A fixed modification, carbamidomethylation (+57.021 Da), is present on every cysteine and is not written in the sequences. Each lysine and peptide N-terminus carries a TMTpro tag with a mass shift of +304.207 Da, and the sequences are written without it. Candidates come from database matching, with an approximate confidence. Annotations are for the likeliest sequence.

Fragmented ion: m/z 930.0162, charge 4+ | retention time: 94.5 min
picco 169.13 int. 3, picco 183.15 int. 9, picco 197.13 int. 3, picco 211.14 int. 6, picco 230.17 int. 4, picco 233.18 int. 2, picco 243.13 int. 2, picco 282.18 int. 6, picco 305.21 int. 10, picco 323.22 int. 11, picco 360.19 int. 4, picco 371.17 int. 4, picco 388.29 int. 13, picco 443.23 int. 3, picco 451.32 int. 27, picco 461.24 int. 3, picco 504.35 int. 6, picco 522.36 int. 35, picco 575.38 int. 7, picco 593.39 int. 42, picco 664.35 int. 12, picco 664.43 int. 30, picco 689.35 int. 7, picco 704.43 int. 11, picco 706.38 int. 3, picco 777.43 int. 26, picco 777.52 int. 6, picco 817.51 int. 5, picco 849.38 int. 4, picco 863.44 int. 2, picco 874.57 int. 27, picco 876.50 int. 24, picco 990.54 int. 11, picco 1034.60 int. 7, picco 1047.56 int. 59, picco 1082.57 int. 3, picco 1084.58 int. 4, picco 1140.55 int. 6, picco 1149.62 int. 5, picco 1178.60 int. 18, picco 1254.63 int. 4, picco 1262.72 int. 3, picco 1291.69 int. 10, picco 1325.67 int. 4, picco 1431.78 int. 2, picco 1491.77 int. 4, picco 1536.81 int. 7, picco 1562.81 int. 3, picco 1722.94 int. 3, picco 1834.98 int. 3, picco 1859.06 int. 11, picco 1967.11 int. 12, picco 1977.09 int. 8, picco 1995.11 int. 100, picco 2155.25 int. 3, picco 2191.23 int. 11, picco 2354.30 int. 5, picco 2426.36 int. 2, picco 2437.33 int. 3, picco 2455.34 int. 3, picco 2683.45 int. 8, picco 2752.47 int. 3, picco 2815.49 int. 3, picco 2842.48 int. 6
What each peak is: [(451.32, "y1"), (522.36, "y2"), (593.39, "y3"), (664.43, "y4"), (777.52, "y5"), (874.57, "y6"), (1034.60, "y7"), (1149.62, "y8"), (1262.72, "y9"), (1722.94, "y13"), (2155.25, "y14"), (2426.36, "y17"), (664.35, "b3"), (777.43, "b4"), (876.50, "b5"), (990.54, "b6"), (1047.56, "b7"), (1178.60, "b8"), (1291.69, "b9"), (1491.77, "b11"), (1562.81, "b12"), (1995.11, "b13"), (2191.23, "b15"), (2354.30, "b16"), (2455.34, "b17"), (2683.45, "b19"), (504.35, "y2-H2O"), (575.38, "y3-H2O"), (1977.09, "b13-H2O"), (2437.33, "b17-H2O"), (1967.11, "a13"), (169.13, "internal-PV-CO"), (183.15, "internal-PL-CO"), (197.13, "internal-PV"), (211.14, "internal-PL"), (243.13, "internal-EI"), (282.18, "internal-PLA"), (360.19, "internal-PVY"), (371.17, "internal-CPL"), (461.24, "internal-PVYT"), (689.35, "internal-PVYTLD"), (704.43, "internal-EAAK"), (305.21, "intact tag")]
Potential peptides:
1) TEEIVNGMIEAAKPVYTLDCPLAAAK (prob. 99%)
Modified residues: only the fixed ones | Formula: C147[13C]21H277N33[15N]6O49S2 | Theoretical neutral mass: 3716.0350 Da | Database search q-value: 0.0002 | Protein's organism: Rattus norvegicus | Measured neutral mass: 3716.036 Da | Order not shown by the fragments: T1-E3, E10-A11, P14-V15

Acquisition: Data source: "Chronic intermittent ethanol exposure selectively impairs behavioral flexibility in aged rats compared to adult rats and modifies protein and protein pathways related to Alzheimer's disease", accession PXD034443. Biological source: Rattus norvegicus. The sample: material: hippocampus; time: aged (70 weeks old at start); tmt mix: ethanol gavage and water gavage rats; fraction: 9. Cleaved with trypsin. MS used: Q Exactive HF.